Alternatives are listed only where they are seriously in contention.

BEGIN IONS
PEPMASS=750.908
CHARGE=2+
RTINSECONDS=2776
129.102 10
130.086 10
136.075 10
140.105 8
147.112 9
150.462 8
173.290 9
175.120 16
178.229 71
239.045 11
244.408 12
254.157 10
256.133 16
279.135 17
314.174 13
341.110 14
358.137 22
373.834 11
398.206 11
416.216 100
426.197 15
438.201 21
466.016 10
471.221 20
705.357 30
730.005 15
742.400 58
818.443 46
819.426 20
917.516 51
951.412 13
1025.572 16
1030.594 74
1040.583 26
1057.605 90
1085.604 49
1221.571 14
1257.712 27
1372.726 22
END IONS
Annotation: 147.112 is y1 +K; 438.201 is y4 +PGD[+21.9819]; 705.357 is y7 +GPI; 818.443 is y8 +I; 917.516 is y9 +V; 1030.594 is y10 +L; 1257.712 is y12 +NI; 1372.726 is y13 +D; 358.137 is b3 +QDN; 471.221 is b4 +I; 129.102 is y1-H2O; 130.086 is y1-NH3; 341.110 is b3-NH3; 742.400 is precursor-NH3++
Potential peptides:
* QDNILVIGPIPGDK and a sodium ion in place of a proton (+21.982 Da), position not fixed by the fragments - probable, 90%
Source protein: Cytochrome f (petA, M9PQX6) | Precursor neutral mass: 1499.801 Da

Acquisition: Species sampled: Pyropia haitanensis. The peptides result from digestion with trypsin. Instrument: Orbitrap Fusion Lumos, HCD.